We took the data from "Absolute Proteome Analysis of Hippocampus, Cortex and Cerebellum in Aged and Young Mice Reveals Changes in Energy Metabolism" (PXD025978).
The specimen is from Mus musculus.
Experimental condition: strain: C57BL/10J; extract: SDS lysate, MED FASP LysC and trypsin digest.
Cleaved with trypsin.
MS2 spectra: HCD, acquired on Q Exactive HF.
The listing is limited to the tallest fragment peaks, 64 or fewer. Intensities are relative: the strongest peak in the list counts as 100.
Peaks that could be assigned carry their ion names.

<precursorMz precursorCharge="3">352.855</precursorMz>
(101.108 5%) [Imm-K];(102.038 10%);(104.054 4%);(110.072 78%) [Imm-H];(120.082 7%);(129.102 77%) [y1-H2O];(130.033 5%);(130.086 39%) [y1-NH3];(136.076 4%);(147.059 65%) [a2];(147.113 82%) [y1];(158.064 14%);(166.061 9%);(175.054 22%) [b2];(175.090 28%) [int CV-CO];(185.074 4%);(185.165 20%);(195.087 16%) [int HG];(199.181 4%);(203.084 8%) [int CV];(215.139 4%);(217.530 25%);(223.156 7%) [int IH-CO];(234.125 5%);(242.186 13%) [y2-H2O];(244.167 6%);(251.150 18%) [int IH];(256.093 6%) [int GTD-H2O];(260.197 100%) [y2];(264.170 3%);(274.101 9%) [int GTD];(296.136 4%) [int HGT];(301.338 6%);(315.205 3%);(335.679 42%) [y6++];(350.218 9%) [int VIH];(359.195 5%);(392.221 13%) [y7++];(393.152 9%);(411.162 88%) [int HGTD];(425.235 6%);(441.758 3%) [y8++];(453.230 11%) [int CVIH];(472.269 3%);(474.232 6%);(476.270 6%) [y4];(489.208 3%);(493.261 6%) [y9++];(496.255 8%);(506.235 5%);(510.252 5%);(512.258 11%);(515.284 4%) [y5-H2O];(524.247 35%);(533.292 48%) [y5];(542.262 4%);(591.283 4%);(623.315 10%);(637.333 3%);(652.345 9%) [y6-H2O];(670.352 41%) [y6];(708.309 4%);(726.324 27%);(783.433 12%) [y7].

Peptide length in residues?
Number of residues: 10.

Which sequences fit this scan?
ACVIHGTDLK
Match confidence: 99%

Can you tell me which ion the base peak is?
m/z 260.197, ion y2, the last 2 residues (LK), charge 1+.

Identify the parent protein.
Sodium/potassium-transporting ATPase subunit alpha-3 (Atp1a3, Q6PIC6), residues 652 to 661.

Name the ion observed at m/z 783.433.
m/z: 783.433 | Ion: y7 | Description: the last 7 residues (IHGTDLK), charge 1+

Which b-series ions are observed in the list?
b2.